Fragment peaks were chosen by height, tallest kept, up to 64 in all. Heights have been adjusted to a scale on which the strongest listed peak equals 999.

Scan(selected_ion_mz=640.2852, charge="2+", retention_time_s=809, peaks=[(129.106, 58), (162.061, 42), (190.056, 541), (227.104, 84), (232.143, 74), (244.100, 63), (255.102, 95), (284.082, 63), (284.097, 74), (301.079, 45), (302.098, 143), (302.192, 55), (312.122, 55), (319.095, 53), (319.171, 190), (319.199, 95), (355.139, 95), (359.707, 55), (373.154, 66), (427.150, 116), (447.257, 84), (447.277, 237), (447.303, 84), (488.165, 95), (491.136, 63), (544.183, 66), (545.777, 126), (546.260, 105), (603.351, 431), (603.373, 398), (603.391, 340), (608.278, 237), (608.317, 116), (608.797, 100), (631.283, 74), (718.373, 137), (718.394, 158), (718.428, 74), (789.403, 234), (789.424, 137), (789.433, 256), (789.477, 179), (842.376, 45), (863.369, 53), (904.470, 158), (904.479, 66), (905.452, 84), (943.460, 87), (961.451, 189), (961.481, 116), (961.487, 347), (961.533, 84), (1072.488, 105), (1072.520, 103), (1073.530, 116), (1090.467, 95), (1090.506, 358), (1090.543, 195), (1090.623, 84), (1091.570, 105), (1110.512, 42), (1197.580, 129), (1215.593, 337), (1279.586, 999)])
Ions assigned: 232.143 y2, 319.171 y3, 447.277 y4, 603.351 y6, 302.192 y6^2+, 718.394 y7, 359.707 y7^2+, 789.424 y8, 904.470 y9, 961.481 y10, 1090.506 y11, 545.777 y11^2+, 190.056 b1, 319.095 b2, 491.136 b4, 943.460 y10-18, 1072.488 y11-18, 1073.530 y11-17, 255.102 b2-64, 301.079 b2-18, 312.122 b3-64, 427.150 b4-64, 544.183 b5-18, 162.061 a1, 631.283 precursor-18^2+, 1279.586 precursor, 244.100 internal GDA, 302.098 internal EGD
Assignment: (ac)-M(ox)EGDADGVKSGR
Confidence: 99%
Calculated monoisotopic mass: 1278.5510 Da
Mass error: +3.8 ppm
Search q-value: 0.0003

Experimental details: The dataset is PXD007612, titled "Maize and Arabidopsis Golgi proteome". The study covers Arabidopsis thaliana and Zea mays. Proteins were digested with trypsin. Acquisition instrument: TripleTOF 5600.